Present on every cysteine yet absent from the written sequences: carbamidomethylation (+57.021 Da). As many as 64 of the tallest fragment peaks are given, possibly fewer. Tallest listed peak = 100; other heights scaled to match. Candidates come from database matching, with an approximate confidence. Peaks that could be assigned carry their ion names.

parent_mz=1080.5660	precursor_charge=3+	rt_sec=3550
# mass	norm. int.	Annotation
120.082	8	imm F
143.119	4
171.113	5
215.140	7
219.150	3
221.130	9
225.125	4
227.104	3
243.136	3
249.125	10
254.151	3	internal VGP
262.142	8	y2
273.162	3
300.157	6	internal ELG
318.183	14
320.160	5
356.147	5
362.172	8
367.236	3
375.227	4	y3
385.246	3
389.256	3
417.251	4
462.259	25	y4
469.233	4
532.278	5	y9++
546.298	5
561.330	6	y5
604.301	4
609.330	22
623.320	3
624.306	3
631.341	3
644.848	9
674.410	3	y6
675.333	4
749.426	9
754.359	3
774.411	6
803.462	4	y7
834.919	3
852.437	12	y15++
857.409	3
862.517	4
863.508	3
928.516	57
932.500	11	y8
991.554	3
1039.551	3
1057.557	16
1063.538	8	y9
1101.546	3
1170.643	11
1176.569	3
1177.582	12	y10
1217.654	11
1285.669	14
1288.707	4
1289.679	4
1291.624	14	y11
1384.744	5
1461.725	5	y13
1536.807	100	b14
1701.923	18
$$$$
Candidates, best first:
* RVGPGDFANMLHLKELGLNNMEELVSIDK, 90%
Calculated monoisotopic mass: 3238.6479 Da; Mass error: +8.7 ppm; Explained intensity: 41%; Protein: Leucine-rich repeat neuronal protein 2 (LRRN2, O75325)

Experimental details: Material from Homo sapiens was analysed. How were the ions fragmented? By HCD.